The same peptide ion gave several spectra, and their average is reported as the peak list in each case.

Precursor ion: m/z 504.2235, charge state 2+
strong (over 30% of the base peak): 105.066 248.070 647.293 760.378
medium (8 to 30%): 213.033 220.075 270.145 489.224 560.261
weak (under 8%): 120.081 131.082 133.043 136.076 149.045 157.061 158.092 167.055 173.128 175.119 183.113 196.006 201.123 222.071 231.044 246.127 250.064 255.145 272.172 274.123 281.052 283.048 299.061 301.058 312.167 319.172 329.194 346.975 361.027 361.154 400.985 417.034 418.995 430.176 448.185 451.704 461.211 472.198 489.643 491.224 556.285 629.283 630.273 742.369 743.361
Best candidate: SC[Carbamidomethyl]ISAC[Carbamidomethyl]GPR
Estimated confidence: 99%
Modified residues: carbamidomethylation on C2 and carbamidomethylation on C6
Molecular formula: C38H66N14O14S2
Theoretical neutral mass: 1006.4324 Da
Share of listed intensity explained: 74%
Residues the ladder does not order: S1-C2
Fragment annotation: y1 = 175.119, y2 = 272.172, y3 = 329.194, y4 = 489.224, y5 = 560.261, y6 = 647.293, y7 = 760.378, b2 = 248.070, b3 = 361.154, b4 = 448.185, y1-NH3 = 158.092, y2-NH3 = 255.145, y3-NH3 = 312.167, y4-NH3 = 472.198, y6-H2O = 629.283, y7-H2O = 742.369, y8-H2O²⁺ = 451.704, b4-H2O = 430.176, a2 = 220.075, internal IS-CO = 173.128, internal IS-H2O = 183.113, internal IS = 201.123, internal C[Carbamidomethyl]I-CO = 246.127, internal C[Carbamidomethyl]I = 274.123, immonium C(cam) = 133.043

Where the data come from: The sample derives from Homo sapiens. The method of fragmentation was HCD.